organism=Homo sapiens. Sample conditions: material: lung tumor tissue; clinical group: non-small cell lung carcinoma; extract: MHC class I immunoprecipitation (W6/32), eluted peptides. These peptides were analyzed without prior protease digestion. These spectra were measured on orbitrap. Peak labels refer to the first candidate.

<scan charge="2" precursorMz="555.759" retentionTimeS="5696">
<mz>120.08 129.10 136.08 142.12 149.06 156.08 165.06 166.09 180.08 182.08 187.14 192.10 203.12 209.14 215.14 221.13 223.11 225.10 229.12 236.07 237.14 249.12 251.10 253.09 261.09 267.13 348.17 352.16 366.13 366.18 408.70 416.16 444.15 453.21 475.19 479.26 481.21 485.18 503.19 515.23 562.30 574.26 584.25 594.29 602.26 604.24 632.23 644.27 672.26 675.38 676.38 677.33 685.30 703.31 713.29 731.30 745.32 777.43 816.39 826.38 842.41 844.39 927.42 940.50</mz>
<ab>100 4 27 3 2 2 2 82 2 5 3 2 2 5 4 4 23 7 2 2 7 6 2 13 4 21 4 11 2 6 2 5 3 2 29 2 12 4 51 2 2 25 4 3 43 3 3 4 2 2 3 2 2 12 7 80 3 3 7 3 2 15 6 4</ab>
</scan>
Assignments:
mz,ion
120.08,immonium F
136.08,immonium Y
166.09,y1
187.14,internal-LT-CO
209.14,internal-HV-CO
215.14,internal-LT
223.11,a2
225.10,internal-DH-CO
229.12,internal-VE
237.14,internal-HV
249.12,y2-H2O
251.10,b2
253.09,internal-DH
267.13,y2
348.17,internal-HVE-H2O
352.16,internal-DHV
366.13,b3
366.18,internal-HVE
416.16,internal-YDH
475.19,a4
479.26,internal-HVEL
481.21,internal-DHVE
485.18,b4-H2O
503.19,b4
515.23,internal-YDHV
574.26,a5
584.25,b5-H2O
602.26,b5
703.31,a6
713.29,b6-H2O
731.30,b6
816.39,a7
826.38,b7-H2O
842.41,y7-H2O
844.39,b7
927.42,b8-H2O
ID: SYDHVELTF - 99%
Modified residues: none
Theoretical neutral mass: 1109.5029 Da
Matched intensity: 89%
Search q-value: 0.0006
Protein: WW domain-binding protein 2 (WBP2, Q969T9)
Residues: 24-32
Taxon: Homo sapiens